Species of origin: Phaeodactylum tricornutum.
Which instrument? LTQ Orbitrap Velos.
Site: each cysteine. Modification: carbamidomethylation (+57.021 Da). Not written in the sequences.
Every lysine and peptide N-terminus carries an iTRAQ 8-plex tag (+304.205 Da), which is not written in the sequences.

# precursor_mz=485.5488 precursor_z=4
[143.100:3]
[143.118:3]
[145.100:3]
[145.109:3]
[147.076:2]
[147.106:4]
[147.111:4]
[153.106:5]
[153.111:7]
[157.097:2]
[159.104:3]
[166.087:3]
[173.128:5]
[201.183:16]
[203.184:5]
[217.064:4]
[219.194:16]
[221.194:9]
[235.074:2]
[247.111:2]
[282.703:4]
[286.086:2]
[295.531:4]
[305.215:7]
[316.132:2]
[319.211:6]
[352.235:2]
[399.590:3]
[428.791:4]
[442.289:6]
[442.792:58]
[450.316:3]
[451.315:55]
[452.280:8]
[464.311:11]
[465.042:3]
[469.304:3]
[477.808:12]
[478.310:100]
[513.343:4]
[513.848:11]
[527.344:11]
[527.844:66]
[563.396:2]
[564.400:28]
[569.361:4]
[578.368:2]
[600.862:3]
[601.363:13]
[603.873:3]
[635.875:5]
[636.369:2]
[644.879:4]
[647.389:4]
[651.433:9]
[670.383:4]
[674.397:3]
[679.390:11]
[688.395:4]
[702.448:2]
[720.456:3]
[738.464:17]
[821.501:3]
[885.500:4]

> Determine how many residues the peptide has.
A total of 9 residues.

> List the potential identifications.
1. FKAVM(ox)SSLK 99%

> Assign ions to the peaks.
451.315 is y1; 564.400 is y2; 282.703 is y2++; 651.433 is y3; 738.464 is y4; 885.500 is y5; 452.280 is b1; 442.792 is b2++; 478.310 is b3++; 527.844 is b4++; 601.363 is b5++; 644.879 is b6++; 688.395 is b7++; 720.456 is y4-H2O; 821.501 is y5-CH4SO; 469.304 is b3-H2O++; 635.875 is b6-H2O++; 636.369 is b6-NH3++; 679.390 is b7-H2O++; 217.064 is M(ox)S-H2O internal; 235.074 is M(ox)S internal; 247.111 is VM(ox) internal; 305.215 is intact tag

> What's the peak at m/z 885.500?
That peak, m/z 885.500, is y5: the last 5 residues (MSSLK), charge 1+.